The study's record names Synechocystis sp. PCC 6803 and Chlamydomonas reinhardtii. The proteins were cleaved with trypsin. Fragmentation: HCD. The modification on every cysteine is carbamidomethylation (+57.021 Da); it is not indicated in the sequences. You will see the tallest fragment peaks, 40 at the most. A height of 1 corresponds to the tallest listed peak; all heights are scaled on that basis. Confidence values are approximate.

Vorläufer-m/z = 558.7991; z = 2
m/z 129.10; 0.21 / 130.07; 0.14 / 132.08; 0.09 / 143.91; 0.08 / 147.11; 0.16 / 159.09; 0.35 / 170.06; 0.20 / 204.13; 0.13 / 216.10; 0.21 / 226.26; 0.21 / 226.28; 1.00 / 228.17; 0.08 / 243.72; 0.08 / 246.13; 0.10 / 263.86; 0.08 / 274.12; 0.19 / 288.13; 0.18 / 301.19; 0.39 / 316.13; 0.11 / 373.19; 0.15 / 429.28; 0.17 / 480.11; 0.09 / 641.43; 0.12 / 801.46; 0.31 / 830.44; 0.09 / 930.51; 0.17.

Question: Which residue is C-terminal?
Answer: Lysine, symbol K.

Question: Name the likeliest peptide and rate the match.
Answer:
#1 WECLVKPGK [99%]

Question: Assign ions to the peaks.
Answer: 129.10 (y1-H2O), 147.11 (y1), 159.09 (immonium W), 204.13 (y2), 228.17 (int(VK)), 246.13 (int(CL-CO)), 274.12 (int(CL)), 288.13 (a2), 301.19 (y3), 316.13 (b2), 373.19 (int(CLV)), 429.28 (y4), 641.43 (y6), 801.46 (y7), 930.51 (y8)

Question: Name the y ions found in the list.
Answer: y1, y2, y3, y4, y6, y7 and y8.